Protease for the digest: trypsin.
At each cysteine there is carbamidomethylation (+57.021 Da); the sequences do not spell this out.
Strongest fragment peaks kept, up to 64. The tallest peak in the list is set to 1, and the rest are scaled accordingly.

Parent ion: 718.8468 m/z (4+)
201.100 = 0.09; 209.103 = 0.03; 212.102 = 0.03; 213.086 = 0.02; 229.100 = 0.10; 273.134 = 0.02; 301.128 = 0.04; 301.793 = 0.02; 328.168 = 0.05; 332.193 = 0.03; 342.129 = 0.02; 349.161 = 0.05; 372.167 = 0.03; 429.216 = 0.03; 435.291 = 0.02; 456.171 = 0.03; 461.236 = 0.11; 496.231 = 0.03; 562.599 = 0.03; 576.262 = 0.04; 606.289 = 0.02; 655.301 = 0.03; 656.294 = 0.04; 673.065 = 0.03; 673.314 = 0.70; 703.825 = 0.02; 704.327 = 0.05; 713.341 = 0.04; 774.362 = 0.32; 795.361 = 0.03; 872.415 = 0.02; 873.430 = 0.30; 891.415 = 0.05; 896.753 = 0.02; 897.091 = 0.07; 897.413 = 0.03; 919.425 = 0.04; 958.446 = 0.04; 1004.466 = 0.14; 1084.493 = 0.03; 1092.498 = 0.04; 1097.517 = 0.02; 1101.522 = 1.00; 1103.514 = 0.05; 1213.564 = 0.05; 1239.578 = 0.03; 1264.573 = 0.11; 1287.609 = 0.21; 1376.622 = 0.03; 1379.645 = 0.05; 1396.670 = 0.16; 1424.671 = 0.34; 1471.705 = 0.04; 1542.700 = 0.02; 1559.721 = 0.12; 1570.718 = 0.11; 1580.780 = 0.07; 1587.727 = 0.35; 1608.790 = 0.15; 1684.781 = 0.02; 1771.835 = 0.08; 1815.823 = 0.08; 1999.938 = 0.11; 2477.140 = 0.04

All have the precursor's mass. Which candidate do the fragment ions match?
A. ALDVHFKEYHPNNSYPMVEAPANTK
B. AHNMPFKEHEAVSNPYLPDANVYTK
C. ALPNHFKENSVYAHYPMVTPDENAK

Choose C, ALPNHFKENSVYAHYPMVTPDENAK. The counts of b and y ions that match are 2 for A, 3 for B and 14 for C.

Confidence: 0.99
Annotation:
internal AH: 209.103
internal PN: 212.102
internal PD: 213.086
internal PM: 229.100
internal HY-CO: 273.134
internal HY: 301.128
internal PMV: 328.168
y3: 332.193
internal PDE: 342.129
internal PNH: 349.161
internal YAH: 372.167
internal PMVT: 429.216
internal PDEN: 456.171
y4: 461.236
internal PNHF: 496.231
y5: 576.262
y6-H2O: 655.301
y6-NH3: 656.294
y6: 673.314
y7: 774.362
y8: 873.430
y23(3+): 896.753
y9: 1004.466
y10-NH3: 1084.493
y10: 1101.522
y11: 1264.573
b14: 1608.790
b15: 1771.835
b17: 1999.938
y21: 2477.140